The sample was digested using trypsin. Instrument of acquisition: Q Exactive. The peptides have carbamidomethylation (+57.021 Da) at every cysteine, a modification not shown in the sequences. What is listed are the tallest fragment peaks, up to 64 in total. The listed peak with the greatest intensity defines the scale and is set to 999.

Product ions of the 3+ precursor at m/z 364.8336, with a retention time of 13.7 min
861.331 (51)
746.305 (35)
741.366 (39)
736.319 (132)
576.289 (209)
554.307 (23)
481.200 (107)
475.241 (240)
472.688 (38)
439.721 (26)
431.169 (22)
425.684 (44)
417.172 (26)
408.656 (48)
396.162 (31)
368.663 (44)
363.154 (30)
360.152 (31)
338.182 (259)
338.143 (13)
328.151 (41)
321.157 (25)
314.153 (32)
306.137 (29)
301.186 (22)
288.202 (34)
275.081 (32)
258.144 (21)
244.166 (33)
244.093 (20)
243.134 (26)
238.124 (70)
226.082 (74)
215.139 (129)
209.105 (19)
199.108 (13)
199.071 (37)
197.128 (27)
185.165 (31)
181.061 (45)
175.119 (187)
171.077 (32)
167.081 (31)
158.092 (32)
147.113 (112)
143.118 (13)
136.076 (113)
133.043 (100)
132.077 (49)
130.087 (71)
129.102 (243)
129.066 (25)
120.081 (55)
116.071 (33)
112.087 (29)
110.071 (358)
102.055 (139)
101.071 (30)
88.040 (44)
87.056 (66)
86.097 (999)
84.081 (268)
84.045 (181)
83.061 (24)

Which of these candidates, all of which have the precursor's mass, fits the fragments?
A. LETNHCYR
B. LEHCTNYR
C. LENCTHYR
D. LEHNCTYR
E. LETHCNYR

Chosen: C (LENCTHYR). Tally of matched b and y ions: 4 for A, 4 for B, 9 for C, 4 for D and 4 for E.

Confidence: 0.99
What each peak is: 84.045: E-18 immonium, 86.097: L/I immonium, 87.056: N immonium, 102.055: E immonium, 110.071: H immonium, 112.087: R-17 immonium, 133.043: C(cam) immonium, 136.076: Y immonium, 158.092: y1-17, 175.119: y1, 215.139: a2, 226.082: internal EN-18, 238.124: y3(2+), 243.134: b2, 244.093: internal EN, 275.081: internal NC, 321.157: y2-17, 338.182: y2, 360.152: y5-17(2+), 368.663: y5(2+), 417.172: y6-17(2+), 425.684: y6(2+), 475.241: y3, 481.200: y7-18(2+), 576.289: y4, 736.319: y5